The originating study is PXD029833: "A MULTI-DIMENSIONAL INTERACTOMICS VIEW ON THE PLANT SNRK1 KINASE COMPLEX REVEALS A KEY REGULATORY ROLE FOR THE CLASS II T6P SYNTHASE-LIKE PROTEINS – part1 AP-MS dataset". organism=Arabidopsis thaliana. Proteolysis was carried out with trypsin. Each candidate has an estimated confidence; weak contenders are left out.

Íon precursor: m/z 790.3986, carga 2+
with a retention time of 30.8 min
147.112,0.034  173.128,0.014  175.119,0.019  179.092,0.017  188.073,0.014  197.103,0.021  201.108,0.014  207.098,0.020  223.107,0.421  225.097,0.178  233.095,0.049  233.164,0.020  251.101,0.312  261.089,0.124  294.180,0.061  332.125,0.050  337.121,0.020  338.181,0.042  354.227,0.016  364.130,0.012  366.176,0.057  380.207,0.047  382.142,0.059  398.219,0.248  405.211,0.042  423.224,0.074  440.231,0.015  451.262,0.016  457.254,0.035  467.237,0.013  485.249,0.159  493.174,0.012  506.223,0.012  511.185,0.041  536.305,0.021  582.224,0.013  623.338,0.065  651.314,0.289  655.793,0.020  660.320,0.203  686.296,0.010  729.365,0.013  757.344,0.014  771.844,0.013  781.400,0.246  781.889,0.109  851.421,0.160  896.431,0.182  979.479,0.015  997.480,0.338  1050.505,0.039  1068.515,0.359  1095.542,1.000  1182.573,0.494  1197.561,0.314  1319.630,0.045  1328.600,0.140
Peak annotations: 175.12 = y1 +R; 338.18 = y2 +Y; 451.26 = y3 +I; 851.42 = y7; 1095.54 = y9 +PF; 1182.57 = y10 +S; 1319.63 = y11 +H; 660.32 = y11^2; 398.22 = b3 +FLH; 485.25 = b4 +S; 729.37 = b6 +PF; 651.31 = y11-18^2; 380.21 = b3-18; 467.24 = b4-18; 233.16 = a2; 457.25 = a4; 781.89 = p-17^2; 197.10 = internal HS-28; 225.10 = internal HS
Proposed sequence: FLHSPFPSSEIYR
Probability: 0.99
Mods: none; Elemental formula: C75H106N18O20; Explained intensity: 49%; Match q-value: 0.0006; Neutral mass: 1578.783 Da